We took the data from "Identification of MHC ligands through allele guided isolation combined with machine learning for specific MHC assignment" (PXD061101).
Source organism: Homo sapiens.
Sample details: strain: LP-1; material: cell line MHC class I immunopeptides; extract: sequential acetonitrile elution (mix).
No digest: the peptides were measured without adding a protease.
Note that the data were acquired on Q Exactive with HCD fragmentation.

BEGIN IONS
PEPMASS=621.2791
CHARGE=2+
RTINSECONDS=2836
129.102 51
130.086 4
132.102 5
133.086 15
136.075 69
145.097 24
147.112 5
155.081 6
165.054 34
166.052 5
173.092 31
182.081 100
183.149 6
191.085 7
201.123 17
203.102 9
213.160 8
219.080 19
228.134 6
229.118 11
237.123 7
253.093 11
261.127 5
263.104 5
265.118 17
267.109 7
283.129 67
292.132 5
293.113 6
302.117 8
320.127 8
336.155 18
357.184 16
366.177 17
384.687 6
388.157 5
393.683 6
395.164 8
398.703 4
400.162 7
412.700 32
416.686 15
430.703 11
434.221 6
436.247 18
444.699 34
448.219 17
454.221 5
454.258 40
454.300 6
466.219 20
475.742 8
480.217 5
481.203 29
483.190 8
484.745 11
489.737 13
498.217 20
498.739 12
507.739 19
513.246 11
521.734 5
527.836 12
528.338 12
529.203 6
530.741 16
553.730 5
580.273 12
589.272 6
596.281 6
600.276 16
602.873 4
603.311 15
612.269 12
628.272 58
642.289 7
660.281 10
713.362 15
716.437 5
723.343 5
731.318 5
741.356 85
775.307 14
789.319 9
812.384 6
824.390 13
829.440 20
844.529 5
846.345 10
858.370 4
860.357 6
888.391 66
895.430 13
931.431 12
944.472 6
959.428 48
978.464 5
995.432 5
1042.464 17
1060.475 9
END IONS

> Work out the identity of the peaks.
- 182.081: y1 +Y
- 283.129: y2 +T
- 229.118: b2 +VE
- 366.177: b3 +H
- 481.203: b4 +D
- 628.272: b5 +F
- 741.356: b6 +I
- 888.391: b7 +M[Oxidation]
- 444.699: b7^2+
- 959.428: b8 +A
- 480.217: b8^2+
- 1060.475: b9 +T
- 530.741: b9^2+
- 265.118: y2-18
- 336.155: y3-18
- 483.190: y4-18
- 812.384: y7-64
- 858.370: y7-18
- 995.432: y8-18
- 498.217: y8-18^2+
- 723.343: b6-18
- 824.390: b7-64
- 895.430: b8-64
- 1042.464: b9-18
- 521.734: b9-18^2+
- 201.123: a2
- 600.276: a5
- 713.362: a6
- 931.431: a8
- 612.269: precursor-18^2+
- 145.097: internal-AT-28
- 155.081: internal-AT-18
- 173.092: internal-AT
- 191.085: internal-M[Oxidation]A-28
- 219.080: internal-M[Oxidation]A
- 253.093: internal-HD
- 261.127: internal-IM[Oxidation]
- 263.104: internal-DF
- 267.109: internal-EH
- 302.117: internal-M[Oxidation]AT-18
- 320.127: internal-M[Oxidation]AT
- 400.162: internal-HDF
- 513.246: internal-HDFI
- 529.203: internal-EHDF
- 136.075: immonium Y

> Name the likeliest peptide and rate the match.
VEHDFIM[Oxidation]ATY
Assignment confidence: firm